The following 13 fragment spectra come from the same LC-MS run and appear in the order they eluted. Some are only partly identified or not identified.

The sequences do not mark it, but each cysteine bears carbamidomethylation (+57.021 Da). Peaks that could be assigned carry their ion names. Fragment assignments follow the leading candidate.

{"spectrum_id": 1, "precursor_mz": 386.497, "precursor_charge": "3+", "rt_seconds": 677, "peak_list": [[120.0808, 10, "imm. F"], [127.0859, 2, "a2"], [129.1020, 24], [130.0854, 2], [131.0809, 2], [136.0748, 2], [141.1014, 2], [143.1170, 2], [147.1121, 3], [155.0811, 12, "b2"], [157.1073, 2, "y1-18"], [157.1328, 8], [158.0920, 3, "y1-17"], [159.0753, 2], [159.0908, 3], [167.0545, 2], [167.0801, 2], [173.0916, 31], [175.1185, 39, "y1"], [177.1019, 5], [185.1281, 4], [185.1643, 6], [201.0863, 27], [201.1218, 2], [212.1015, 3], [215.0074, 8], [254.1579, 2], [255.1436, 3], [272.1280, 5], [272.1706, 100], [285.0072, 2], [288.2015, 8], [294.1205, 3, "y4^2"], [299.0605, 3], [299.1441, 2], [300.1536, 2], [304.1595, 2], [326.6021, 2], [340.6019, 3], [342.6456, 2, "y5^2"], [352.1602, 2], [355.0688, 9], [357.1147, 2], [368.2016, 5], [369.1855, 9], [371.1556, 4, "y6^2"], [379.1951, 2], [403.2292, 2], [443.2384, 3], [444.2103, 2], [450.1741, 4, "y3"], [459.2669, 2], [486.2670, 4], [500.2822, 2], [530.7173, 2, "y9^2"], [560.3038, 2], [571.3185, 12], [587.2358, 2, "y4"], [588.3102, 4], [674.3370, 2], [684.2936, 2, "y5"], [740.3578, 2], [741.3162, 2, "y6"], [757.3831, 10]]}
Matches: {"PGFDGPHCDR": "99%"}
Modified residues: only the fixed ones; Matched intensity: 20%; Protein match: Laminin subunit alpha-5 (Lama5, Q61001); Species: Mus musculus; Precursor neutral mass: 1156.469 Da

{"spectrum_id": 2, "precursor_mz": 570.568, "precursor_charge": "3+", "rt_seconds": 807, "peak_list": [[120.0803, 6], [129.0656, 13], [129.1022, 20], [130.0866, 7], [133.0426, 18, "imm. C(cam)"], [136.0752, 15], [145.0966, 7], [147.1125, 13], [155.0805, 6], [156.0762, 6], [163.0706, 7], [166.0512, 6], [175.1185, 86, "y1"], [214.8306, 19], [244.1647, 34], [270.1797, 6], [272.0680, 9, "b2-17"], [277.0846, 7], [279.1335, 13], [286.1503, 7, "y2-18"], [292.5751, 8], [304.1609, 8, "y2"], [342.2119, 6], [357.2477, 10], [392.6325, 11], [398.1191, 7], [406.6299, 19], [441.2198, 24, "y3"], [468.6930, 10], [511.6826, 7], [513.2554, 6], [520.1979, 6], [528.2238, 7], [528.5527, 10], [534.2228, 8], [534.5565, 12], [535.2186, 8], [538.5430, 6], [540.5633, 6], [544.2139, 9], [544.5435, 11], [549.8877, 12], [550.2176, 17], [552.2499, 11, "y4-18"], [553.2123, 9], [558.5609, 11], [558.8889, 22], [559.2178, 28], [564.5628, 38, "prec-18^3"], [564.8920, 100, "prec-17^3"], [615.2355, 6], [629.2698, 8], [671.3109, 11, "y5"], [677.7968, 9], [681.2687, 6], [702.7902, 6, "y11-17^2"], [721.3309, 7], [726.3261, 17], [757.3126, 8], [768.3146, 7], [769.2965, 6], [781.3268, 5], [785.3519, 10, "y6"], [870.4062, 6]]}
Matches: {"QCQEVEINTEHER plus a calcium ion in place of two protons (+37.947 Da), site not determined": "40%", "none of these": "60%"}
Precursor neutral mass: 1708.682 Da

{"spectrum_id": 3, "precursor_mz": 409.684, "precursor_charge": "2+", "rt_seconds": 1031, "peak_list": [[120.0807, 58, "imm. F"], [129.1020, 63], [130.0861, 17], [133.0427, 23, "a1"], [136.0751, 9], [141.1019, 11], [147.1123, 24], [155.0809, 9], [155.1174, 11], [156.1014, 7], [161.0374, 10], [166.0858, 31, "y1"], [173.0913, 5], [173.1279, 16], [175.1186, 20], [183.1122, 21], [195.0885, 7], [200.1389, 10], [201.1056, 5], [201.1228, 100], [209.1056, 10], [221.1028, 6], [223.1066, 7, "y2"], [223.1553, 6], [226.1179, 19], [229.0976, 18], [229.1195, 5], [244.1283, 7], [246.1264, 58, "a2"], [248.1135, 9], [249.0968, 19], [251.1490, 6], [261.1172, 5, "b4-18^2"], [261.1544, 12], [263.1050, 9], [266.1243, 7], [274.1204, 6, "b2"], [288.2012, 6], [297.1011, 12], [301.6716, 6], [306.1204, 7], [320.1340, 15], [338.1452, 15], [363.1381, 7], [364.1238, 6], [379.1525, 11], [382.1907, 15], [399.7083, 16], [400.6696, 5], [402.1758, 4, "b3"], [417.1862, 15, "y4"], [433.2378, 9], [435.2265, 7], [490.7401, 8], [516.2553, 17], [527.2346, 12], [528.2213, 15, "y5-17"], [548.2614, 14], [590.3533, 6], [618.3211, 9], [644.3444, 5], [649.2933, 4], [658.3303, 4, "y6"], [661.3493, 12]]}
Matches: {"CLQHGGF": "65%", "none of these": "35%"}
Precursor neutral mass: 817.353 Da

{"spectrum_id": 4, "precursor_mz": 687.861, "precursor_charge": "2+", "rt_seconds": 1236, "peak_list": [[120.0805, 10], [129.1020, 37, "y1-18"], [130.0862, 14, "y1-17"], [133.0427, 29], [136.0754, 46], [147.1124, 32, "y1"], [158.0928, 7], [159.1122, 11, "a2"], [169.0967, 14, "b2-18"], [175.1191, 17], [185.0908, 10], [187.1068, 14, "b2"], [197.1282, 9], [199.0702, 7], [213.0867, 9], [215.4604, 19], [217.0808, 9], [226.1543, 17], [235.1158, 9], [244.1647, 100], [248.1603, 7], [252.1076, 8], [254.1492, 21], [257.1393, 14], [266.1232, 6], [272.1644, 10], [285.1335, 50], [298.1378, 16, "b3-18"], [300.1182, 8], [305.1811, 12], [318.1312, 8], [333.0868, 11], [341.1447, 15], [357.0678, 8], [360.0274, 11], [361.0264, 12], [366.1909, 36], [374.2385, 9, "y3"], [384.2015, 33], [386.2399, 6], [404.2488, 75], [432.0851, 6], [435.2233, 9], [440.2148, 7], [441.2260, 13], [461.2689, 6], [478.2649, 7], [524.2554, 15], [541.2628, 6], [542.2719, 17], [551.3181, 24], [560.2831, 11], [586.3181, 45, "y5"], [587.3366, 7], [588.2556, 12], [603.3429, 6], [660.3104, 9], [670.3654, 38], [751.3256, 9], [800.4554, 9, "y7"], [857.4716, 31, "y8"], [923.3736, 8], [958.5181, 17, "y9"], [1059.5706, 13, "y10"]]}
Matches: {"VSETTGLTPDQVK": "99%"}
Modified residues: none; Matched intensity: 23%; Protein match: Sarcoplasmic/endoplasmic reticulum calcium ATPase 1 (Atp2a1, Q8R429); Species: Mus musculus; Precursor neutral mass: 1373.707 Da

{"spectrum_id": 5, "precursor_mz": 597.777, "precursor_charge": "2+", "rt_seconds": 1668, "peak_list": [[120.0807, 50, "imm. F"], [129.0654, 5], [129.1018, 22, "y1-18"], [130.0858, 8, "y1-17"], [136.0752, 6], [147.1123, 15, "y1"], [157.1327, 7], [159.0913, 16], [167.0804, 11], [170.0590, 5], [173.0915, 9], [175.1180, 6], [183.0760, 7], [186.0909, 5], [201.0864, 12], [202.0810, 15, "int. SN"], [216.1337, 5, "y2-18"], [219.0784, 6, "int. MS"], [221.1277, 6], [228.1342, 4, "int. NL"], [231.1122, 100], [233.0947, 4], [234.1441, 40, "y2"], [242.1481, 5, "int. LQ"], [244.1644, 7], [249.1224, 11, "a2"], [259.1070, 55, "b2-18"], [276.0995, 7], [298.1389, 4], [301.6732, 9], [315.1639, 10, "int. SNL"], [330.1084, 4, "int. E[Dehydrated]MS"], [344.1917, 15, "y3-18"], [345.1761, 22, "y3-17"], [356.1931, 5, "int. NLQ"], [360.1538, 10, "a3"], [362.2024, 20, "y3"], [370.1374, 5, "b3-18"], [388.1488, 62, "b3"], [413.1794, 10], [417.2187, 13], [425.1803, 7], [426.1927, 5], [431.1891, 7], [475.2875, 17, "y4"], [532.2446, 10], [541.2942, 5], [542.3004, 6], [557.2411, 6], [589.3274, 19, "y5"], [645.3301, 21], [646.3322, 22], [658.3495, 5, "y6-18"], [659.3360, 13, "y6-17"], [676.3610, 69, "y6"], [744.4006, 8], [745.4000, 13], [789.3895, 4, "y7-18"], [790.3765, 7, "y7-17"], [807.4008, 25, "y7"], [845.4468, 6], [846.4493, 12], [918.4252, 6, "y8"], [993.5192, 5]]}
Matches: {"EFE[Dehydrated]MSNLQSK": "55%", "E[Dehydrated]FEMSNLQSK": "30%"}
The peaks do not settle the modification site.
Precursor neutral mass: 1193.539 Da

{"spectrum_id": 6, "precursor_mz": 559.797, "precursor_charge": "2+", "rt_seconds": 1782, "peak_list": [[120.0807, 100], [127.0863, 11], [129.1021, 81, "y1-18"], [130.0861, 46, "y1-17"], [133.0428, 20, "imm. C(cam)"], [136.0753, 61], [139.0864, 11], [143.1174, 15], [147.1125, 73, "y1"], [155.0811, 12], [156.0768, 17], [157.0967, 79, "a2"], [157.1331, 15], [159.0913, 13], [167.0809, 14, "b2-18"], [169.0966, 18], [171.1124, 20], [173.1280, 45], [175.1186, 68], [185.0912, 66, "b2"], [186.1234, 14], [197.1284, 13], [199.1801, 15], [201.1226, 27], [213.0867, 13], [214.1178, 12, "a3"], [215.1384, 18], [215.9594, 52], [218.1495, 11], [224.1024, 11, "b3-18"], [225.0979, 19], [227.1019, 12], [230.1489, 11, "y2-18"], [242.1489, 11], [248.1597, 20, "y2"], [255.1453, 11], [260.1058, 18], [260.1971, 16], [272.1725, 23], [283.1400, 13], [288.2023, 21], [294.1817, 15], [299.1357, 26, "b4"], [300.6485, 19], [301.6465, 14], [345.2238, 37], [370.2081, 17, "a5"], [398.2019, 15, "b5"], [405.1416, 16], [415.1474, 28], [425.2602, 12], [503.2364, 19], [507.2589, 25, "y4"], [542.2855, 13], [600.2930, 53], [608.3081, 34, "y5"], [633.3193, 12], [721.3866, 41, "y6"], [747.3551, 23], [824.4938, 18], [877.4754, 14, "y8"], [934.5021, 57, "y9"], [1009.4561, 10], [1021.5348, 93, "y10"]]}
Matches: {"PSGGVLTCVTK": "99%"}
Modified residues: only the fixed ones; Matched intensity: 43%; Precursor neutral mass: 1117.579 Da

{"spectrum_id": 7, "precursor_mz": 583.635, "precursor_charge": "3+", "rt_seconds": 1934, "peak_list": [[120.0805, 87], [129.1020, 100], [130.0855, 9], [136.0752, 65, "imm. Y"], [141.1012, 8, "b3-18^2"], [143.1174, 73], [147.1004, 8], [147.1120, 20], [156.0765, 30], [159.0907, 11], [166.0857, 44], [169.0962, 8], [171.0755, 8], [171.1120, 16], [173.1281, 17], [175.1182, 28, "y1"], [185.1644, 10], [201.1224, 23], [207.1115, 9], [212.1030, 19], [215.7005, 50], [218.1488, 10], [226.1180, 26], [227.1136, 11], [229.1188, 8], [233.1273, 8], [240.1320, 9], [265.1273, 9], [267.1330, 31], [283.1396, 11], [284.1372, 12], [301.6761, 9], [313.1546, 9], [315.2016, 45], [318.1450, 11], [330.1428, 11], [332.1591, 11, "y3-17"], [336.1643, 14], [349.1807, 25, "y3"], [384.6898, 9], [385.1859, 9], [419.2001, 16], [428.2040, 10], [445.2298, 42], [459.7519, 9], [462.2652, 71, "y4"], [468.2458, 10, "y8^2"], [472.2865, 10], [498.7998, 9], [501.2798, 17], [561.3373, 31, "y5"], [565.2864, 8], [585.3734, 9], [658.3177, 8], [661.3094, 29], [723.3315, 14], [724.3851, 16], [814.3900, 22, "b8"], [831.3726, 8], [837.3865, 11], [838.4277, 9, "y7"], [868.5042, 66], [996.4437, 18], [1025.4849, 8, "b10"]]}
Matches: {"LKGGDDLDPNYVLSSR": "90%"}
Modified residues: none; Matched intensity: 21%; Protein match: Creatine kinase M-type (Ckm, P07310); Species: Mus musculus; Precursor neutral mass: 1747.883 Da

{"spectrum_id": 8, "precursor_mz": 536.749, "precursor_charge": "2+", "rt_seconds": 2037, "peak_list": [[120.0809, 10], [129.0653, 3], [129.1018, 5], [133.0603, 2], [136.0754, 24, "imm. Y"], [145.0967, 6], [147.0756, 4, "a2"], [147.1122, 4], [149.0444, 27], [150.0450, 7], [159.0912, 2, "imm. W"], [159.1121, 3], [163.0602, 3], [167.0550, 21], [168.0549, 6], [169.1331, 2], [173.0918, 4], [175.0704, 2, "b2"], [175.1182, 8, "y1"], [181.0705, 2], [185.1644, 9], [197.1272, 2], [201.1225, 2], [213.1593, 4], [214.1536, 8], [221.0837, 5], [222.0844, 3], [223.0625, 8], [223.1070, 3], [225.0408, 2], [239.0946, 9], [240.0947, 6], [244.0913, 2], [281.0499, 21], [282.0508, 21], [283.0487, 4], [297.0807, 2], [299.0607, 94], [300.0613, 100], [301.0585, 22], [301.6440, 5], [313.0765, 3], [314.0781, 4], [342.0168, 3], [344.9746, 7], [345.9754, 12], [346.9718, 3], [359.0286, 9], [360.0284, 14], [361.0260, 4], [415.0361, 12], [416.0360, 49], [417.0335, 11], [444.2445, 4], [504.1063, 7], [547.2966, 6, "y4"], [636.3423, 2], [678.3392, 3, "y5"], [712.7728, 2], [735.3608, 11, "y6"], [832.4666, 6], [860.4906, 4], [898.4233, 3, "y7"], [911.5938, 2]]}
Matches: {"SSYGMSWVR": "75%", "none of these": "25%"}
Precursor neutral mass: 1071.483 Da

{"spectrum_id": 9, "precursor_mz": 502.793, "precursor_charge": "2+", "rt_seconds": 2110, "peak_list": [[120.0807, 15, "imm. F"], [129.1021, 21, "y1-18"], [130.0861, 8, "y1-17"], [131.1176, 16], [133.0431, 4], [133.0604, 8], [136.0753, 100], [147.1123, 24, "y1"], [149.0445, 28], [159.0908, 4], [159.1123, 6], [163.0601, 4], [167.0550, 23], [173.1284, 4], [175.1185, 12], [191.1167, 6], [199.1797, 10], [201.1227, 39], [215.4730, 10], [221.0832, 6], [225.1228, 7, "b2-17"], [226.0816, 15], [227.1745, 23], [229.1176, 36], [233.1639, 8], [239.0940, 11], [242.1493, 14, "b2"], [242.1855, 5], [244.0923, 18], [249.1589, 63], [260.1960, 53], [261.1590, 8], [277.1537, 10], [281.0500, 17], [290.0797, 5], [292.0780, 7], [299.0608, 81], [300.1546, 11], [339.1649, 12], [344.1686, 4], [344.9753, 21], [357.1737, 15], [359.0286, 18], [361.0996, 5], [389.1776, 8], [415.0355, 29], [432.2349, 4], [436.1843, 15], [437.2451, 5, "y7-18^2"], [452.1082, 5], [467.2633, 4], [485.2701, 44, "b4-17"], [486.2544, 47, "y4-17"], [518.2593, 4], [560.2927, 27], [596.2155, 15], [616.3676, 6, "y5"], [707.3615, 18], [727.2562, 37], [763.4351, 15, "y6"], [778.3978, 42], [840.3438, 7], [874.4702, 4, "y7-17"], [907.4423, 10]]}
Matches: {"LQFLEQVK": "45%", "none of these": "55%"}
Precursor neutral mass: 1003.571 Da

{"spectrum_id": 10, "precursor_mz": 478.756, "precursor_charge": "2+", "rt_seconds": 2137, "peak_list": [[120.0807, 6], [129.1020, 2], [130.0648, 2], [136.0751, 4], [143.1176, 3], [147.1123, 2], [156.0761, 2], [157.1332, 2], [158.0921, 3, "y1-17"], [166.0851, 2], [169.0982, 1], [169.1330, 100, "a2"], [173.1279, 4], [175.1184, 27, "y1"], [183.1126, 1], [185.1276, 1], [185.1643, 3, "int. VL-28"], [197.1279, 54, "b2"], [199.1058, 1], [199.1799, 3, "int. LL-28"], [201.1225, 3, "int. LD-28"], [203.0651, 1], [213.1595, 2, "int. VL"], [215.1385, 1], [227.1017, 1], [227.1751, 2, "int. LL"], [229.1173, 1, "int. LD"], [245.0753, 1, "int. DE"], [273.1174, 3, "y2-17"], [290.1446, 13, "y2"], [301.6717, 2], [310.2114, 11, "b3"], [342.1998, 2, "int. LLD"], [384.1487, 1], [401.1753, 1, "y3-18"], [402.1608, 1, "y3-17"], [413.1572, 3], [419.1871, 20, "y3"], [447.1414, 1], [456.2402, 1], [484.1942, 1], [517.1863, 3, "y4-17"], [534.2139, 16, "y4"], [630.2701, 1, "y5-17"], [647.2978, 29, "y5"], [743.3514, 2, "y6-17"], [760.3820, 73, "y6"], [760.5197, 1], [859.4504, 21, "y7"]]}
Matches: {"PVLLDEDR": "99%"}
Modified residues: none; Matched intensity: 90%; Protein match: Mucin-2 (Fcgbpl1, E9PVG8); Species: Mus musculus; Precursor neutral mass: 955.497 Da

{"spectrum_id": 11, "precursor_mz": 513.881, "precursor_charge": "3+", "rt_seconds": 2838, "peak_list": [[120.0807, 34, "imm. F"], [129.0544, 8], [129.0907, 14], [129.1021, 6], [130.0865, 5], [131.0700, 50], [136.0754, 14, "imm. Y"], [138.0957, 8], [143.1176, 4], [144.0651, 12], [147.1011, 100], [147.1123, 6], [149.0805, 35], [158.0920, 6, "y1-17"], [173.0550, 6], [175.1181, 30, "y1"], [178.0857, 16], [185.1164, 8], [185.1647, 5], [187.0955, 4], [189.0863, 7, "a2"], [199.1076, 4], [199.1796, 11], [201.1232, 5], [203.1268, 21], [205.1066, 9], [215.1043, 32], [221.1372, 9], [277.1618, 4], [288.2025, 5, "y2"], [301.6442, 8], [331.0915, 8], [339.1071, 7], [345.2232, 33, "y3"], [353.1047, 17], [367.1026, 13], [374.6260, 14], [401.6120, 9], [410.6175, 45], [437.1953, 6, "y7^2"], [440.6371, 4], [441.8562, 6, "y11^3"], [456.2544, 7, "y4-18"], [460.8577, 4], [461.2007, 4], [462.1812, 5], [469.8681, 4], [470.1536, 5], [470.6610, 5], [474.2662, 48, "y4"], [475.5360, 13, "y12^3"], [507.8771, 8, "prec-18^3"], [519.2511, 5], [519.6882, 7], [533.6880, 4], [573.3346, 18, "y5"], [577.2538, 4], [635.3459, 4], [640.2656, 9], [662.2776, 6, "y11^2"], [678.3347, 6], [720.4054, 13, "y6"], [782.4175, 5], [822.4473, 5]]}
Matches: {"DTGTYEDFVEGLR and a calcium ion in place of two protons (+37.947 Da), position not fixed by the fragments": "90%"}
Protein match: Myosin light chain 3 (Myl3, P09542); Species: Mus musculus; Precursor neutral mass: 1538.621 Da

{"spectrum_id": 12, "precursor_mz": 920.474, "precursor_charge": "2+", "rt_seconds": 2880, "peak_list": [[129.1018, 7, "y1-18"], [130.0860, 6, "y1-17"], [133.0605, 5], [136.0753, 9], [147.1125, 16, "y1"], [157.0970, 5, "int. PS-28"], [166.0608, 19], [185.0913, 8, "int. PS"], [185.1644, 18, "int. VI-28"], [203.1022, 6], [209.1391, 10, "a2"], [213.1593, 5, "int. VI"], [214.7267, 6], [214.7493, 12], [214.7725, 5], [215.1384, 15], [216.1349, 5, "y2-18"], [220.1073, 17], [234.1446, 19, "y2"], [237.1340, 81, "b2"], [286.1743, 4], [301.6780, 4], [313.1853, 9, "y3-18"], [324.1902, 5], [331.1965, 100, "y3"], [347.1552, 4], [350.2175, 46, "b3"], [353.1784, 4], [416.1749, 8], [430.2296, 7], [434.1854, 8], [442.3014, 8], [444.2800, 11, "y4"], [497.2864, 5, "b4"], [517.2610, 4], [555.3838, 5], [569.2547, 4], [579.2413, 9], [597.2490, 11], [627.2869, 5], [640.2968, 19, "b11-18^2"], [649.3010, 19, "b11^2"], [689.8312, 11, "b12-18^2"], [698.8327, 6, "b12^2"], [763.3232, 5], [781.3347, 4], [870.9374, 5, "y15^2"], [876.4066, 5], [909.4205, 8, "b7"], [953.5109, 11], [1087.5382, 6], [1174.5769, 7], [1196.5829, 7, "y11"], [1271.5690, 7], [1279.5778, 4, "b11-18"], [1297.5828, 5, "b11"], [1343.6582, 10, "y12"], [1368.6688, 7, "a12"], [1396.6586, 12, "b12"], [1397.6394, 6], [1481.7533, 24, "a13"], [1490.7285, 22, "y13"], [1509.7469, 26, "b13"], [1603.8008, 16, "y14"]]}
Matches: {"VHIFFQDGMVTVIPSK with a sodium ion in place of a proton (+21.982 Da) (unlocalised)": "90%"}
Protein match: Mucin-2 (Fcgbpl1, E9PVG8); Species: Mus musculus; Precursor neutral mass: 1838.933 Da

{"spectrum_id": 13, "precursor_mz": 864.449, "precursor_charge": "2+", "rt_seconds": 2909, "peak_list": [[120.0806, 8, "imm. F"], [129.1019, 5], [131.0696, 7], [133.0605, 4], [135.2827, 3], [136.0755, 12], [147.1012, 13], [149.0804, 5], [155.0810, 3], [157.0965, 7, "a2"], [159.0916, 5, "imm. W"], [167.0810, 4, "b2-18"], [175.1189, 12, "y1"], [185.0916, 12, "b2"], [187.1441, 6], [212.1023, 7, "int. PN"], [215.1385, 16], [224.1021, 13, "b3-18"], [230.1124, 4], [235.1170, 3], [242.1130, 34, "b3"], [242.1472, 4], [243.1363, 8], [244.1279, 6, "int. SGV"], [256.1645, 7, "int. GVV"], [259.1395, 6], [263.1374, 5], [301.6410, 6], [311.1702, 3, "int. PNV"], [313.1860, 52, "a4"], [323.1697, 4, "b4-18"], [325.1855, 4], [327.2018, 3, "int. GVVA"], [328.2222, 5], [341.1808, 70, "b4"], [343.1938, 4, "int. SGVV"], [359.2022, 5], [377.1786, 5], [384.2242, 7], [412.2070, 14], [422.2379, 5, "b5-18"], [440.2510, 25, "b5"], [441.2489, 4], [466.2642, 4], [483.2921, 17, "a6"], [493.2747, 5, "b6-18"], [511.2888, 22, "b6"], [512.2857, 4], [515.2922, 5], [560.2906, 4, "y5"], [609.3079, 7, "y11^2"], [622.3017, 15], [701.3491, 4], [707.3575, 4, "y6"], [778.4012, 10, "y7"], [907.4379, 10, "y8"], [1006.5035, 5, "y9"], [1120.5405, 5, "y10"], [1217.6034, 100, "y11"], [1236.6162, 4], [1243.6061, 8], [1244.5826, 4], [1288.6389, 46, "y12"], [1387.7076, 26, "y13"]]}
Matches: {"PSGVVAPNVEAFGAAWR": "99%"}
Modified residues: none; Matched intensity: 73%; Protein match: Mucin-2 (Fcgbpl1, E9PVG8); Species: Mus musculus; Precursor neutral mass: 1726.883 Da

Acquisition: The sample analysed here came from Mus musculus. Conditions of this sample: material: prostate tissue small extracellular vesicles; extract: ultracentrifugation with iodixanol density cushion. The protein sample was treated with trypsin for digestion. The spectra come from Q Exactive HF, and fragmentation was by HCD.